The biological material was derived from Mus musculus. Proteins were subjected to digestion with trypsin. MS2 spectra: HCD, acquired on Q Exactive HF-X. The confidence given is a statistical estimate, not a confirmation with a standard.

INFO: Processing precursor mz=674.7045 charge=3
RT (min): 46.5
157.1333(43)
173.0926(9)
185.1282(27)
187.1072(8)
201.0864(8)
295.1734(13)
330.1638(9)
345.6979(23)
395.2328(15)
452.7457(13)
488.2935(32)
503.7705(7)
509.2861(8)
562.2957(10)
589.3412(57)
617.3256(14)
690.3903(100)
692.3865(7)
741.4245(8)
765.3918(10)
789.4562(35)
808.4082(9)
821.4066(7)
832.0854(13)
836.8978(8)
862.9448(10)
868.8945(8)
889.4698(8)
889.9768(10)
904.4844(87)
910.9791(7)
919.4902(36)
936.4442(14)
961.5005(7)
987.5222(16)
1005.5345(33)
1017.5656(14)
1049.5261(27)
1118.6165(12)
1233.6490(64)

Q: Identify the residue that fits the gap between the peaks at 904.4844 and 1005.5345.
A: The residue mass of threonine (T) is 101.0477, which matches the gap of 101.0501.

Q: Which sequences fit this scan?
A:
- ALLERTGYTLDVTTGQRK	99%

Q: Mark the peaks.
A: a2 157.1333; b2 185.1282; y5++ 295.1734; TLD internal 330.1638; y6++ 345.6979; y7++ 395.2328; b8++ 452.7457; y4 488.2935; y9++ 509.2861; y5 589.3412; b11++ 617.3256; y6 690.3903; b7 741.4245; y7 789.4562; y15++ 862.9448; b8 904.4844; y16-NH3++ 910.9791; y16++ 919.4902; b9-H2O 987.5222; b9 1005.5345; y9 1017.5656; b10 1118.6165; b11 1233.6490

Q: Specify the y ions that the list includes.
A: y4, y5, y6, y7, y9, y15 and y16.